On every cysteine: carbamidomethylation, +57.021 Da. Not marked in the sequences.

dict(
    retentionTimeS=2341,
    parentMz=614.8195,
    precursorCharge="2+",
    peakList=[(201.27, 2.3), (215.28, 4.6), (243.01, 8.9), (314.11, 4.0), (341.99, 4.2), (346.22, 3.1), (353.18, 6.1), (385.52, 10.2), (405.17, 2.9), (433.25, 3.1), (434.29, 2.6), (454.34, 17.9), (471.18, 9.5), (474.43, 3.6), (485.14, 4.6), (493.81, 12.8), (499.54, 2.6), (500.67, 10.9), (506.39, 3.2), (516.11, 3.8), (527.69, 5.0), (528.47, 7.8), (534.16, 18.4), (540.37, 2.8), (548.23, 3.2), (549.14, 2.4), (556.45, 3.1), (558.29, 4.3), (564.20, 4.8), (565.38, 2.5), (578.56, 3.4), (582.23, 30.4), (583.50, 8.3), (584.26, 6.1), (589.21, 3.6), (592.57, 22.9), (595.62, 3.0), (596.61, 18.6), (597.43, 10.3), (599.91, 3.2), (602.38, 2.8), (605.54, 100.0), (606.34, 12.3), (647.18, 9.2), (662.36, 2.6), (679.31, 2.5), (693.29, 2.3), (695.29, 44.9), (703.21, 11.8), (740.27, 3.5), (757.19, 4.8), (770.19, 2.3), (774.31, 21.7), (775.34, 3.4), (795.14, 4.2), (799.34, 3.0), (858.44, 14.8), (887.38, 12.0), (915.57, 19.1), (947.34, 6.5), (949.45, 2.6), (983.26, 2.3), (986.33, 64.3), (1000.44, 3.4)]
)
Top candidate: IEAGYIQTGDR[Label:13C(6)], probability 99%
Elemental formula: C46[13C]6H83N15O19 | Calculated monoisotopic mass: 1227.6191 Da | Precursor mass error: +4.4 ppm | Explained intensity: 55% | Cleavages seen: 6 of 10 | Protein: HBS1-like protein (Hbs1l, Q69ZS7) | Taxon: Mus musculus
Annotated peaks:
243.01: b2+
314.11: b3+
454.34: y4+
493.81: y9++
516.11: b5-H2O+
534.16: b5+
564.20: y5-H2O+
582.23: y5+
605.54: prec-H2O++
647.18: b6+
695.29: y6+
858.44: y7+
915.57: y8+ or b9-H2O+
986.33: y9+

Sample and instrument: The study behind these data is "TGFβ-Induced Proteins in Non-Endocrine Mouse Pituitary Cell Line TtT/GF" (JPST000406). Origin (species): Mus musculus. Recorded for this sample: strain: TtT/GF; material: cultured cells; silac mix: vehicle (light) and SB431542 TGFβ receptor I inhibitor (heavy); fraction: fraction 2. Proteins were subjected to digestion with trypsin. Source instrument: LTQ Orbitrap. Low-resolution MS/MS; allow 0.5 m/z on fragment masses.